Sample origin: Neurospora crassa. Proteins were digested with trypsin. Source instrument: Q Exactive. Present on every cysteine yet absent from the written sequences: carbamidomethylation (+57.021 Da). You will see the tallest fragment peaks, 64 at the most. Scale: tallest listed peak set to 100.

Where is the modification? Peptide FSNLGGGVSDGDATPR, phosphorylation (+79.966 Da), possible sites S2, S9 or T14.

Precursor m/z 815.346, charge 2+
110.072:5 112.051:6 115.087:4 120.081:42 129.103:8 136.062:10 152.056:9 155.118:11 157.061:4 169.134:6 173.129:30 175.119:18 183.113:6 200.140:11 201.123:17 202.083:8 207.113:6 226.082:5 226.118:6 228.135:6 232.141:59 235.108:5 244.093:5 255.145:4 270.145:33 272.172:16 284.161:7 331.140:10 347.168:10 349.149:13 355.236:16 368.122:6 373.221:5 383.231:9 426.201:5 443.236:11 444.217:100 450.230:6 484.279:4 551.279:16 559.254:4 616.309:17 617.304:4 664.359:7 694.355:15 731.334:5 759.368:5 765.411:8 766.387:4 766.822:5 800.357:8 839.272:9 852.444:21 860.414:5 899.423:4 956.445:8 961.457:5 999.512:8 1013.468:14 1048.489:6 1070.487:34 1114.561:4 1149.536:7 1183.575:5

A modification at S9 accounts for y3 at 373.221, y6 at 616.309 and y7 at 731.334, whereas one at T14 does not. Ion evidence (b2 at 235.108 and b3 at 349.149) fits S9, not S2. The answer is S9, corresponding to FSNLGGGVS(ph)DGDATPR.

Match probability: 0.99
Interpreted peaks: immonium F (120.081); y12-H3PO4 (1070.487); int ATP (270.145); y1 (175.119); y6 (616.309); y2 (272.172); y11-H3PO4 (1013.468); b3 (349.149); int NL-CO (200.140); b3-H2O (331.140); y8-H3PO4 (800.357); int SN (202.083); y10-H3PO4 (956.445); int NL (228.135); a2 (207.113); int GDA (244.093); b2 (235.108); y13-H3PO4 (1183.575); y3 (373.221); y7 (731.334); b6-NH3 (559.254); y2-NH3 (255.145); y9-H3PO4 (899.423)